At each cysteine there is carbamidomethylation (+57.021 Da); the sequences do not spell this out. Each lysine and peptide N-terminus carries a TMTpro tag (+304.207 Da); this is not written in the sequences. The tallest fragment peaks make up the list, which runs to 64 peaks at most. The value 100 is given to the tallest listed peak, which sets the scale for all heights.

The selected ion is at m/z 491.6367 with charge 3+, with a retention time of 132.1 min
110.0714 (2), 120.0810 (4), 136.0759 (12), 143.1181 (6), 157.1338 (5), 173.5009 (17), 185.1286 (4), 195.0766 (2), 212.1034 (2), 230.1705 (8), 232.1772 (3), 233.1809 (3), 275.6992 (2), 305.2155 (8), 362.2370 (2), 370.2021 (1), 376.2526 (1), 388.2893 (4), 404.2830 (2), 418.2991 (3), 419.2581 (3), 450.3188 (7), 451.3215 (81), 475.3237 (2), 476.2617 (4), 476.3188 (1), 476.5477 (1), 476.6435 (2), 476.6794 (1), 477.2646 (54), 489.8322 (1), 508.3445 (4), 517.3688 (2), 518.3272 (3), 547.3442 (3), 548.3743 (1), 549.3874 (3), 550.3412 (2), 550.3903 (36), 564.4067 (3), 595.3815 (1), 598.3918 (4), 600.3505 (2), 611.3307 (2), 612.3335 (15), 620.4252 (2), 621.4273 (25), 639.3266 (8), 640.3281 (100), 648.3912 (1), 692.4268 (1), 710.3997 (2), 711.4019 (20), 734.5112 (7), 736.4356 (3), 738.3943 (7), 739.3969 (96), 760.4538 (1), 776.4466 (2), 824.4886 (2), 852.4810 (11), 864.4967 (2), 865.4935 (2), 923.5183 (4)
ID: GDYVLAVK
Confidence: near certain
Mods: only the fixed ones | Calculated monoisotopic mass: 1471.8896 Da | Precursor error: -0.9 ppm | Intensity explained: 77% | Protein match: Filamin-B (Flnb, Q80X90) | Position in protein: 2579-2586 | Species: Mus musculus | Neutral mass: 1471.888 Da
Identified fragments:
- 451.3215: y1
- 550.3903: y2
- 275.6992: y2^2+
- 621.4273: y3
- 734.5112: y4
- 362.2370: b1
- 477.2646: b2
- 640.3281: b3
- 739.3969: b4
- 852.4810: b5
- 923.5183: b6
- 612.3335: a3
- 711.4019: a4
- 824.4886: a5
- 157.1338: LA-28 internal
- 185.1286: LA internal
- 136.0759: Y immonium
- 305.2155: intact tag

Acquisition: Species of origin: Mus musculus. Cleavage enzyme: trypsin. Recorded with HCD fragmentation (instrument: Orbitrap Fusion).